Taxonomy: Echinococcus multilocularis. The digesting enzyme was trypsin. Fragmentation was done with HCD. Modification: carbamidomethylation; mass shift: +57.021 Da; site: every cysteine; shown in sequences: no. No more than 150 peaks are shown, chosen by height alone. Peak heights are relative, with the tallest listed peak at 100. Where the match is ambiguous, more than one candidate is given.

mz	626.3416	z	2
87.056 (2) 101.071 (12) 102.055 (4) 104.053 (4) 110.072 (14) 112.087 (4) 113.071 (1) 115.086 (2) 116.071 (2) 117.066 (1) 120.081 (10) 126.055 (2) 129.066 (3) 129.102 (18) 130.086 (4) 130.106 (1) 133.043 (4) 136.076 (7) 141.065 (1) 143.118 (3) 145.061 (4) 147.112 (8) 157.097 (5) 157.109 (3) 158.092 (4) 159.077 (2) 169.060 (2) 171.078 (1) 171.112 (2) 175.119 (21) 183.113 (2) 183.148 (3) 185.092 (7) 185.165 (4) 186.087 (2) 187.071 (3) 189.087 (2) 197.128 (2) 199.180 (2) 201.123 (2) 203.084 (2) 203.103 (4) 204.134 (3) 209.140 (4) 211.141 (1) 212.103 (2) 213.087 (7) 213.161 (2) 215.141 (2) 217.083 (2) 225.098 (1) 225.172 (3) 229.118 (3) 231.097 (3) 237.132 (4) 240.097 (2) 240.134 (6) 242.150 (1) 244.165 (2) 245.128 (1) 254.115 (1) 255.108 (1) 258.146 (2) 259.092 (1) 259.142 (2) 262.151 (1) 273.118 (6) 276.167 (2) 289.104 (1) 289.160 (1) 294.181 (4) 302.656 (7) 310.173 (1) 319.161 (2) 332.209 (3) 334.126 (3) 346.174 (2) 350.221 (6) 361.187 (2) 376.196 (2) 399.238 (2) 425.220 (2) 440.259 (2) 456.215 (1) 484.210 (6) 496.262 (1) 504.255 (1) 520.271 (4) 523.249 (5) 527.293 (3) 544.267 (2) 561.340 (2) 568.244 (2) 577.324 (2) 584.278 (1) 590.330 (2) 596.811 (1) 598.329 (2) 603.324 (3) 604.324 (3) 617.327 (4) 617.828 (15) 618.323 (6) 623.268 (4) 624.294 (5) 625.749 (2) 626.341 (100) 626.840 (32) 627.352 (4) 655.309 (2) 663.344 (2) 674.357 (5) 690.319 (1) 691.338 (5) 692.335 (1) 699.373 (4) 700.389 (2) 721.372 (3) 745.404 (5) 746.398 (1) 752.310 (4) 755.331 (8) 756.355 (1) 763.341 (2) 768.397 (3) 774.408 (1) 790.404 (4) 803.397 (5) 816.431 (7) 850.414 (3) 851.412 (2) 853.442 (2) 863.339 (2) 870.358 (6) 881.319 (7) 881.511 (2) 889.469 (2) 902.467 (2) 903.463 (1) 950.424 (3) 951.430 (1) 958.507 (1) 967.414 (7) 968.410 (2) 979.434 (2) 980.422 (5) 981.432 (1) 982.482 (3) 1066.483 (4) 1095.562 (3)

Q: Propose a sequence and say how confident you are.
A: RIEYEVVSTR (prob. 0.99)

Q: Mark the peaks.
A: 175.119 -> y1, 276.167 -> y2, 561.340 -> y5, 853.442 -> y7, 982.482 -> y8, 1095.562 -> y9, 399.238 -> b3, 691.338 -> b5, 346.174 -> b5^2, 790.404 -> b6, 889.469 -> b7, 157.109 -> y1-18, 158.092 -> y1-17, 259.142 -> y2-17, 958.507 -> b8-18, 663.344 -> a5, 617.327 -> prec-18^2, 617.828 -> prec-17^2, 626.341 -> prec^2, 102.055 -> imm. E, 112.087 -> imm. R-17, 136.076 -> imm. Y, 626.840 -> prec^2 M+1, 692.335 -> b5 M+1
Apparently also in the isolation window: GDLPDMTSSSSR (2+, m/z 626.78): 262.151 -> y2, 523.249 -> y5, 624.294 -> y6, 755.331 -> y7, 870.358 -> y8, 967.414 -> y9